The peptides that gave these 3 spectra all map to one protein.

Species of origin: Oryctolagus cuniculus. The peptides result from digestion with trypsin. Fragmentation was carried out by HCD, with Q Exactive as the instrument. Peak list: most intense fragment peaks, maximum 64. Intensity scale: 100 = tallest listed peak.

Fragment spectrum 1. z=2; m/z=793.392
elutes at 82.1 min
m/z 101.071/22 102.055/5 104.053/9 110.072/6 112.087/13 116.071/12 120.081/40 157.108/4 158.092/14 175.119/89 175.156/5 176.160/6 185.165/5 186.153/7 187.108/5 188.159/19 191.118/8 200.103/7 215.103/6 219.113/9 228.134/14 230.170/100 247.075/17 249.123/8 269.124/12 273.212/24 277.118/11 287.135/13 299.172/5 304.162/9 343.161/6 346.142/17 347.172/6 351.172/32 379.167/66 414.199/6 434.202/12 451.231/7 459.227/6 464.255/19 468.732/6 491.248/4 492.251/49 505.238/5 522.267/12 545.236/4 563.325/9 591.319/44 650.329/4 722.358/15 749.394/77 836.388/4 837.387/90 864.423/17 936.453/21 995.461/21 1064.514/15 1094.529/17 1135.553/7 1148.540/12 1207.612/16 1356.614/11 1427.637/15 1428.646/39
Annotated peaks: 175.119 y1; 304.162 y2; 451.231 y3; 522.267 y4; 650.329 y5; 749.394 y6; 864.423 y7; 995.461 y8; 1094.529 y9; 1207.612 y10; 379.167 b1; 492.251 b2; 591.319 b3; 722.358 b4; 837.387 b5; 936.453 b6; 1064.514 b7; 1135.553 b8; 157.108 y1-H2O; 158.092 y1-NH3; 287.135 y2-NH3; 434.202 y3-NH3; 505.238 y4-NH3; 351.172 a1; 464.255 a2; 563.325 a3; 187.108 int DV-CO; 191.118 int AF-CO; 200.103 int QA; 215.103 int DV; 219.113 int AF; 228.134 int VQ; 247.075 int MD; 249.123 int FE-CO; 277.118 int FE; 299.172 int VQA; 343.161 int DVQ; 346.142 int VMD; 347.172 int QAF; 414.199 int DVQA; 459.227 int LVMD; 101.071 immonium Q; 102.055 immonium E; 104.053 immonium M; 112.087 immonium R-NH3; 120.081 immonium F; 230.170 whole tag
Candidate sequences:
1) [+229.1629]-C[+45.9877]LVMDVQAFER	confident, 99%

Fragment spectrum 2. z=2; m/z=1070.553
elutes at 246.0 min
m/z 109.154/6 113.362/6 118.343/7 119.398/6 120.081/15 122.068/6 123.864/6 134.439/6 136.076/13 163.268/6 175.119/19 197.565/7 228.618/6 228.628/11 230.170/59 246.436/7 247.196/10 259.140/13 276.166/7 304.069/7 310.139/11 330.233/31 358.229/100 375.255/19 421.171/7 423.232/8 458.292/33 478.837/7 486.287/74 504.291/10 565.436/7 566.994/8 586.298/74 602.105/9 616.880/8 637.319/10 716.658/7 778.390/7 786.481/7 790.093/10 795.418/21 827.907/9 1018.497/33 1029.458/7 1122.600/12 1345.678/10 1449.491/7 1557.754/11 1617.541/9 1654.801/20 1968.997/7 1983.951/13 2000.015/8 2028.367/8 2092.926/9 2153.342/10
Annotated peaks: 175.119 y1; 276.166 y2; 423.232 y3; 586.298 y4; 1018.497 y8; 1345.678 y11; 1557.754 y13; 1654.801 y14; 827.907 y14++; 358.229 b1; 486.287 b2; 795.418 b5; 1122.600 b8; 259.140 y2-NH3; 778.390 b5-NH3; 330.233 a1; 458.292 a2; 310.139 int PPD; 637.319 int PPDLVD; 120.081 immonium F; 136.076 immonium Y; 230.170 whole tag
Candidate sequences:
1) [+229.1629]-QQPPDLVDFAVDYFTR	confident, 99%

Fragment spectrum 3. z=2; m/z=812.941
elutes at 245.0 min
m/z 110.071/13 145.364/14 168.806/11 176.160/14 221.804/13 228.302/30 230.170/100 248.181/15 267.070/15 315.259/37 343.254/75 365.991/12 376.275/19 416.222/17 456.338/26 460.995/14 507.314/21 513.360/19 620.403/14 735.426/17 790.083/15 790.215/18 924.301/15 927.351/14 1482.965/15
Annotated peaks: 376.275 y1; 507.314 y2; 620.403 y3; 735.426 y4; 343.254 b1; 456.338 b2; 513.360 b3; 315.259 a1; 230.170 whole tag
Candidate sequences:
1) [+229.1629]-LLGPC[+45.9877]MDIMK[+229.1629]	confident, 99%

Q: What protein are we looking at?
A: cAMP-dependent protein kinase type II-alpha regulatory subunit (PRKAR2A, G1U522).

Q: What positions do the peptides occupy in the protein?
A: QQPPDLVDFAVDYFTR (24-39), CLVMDVQAFER (356-366), LLGPCMDIMK (367-376).

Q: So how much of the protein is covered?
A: Together they cover 37 out of 401 residues (9%).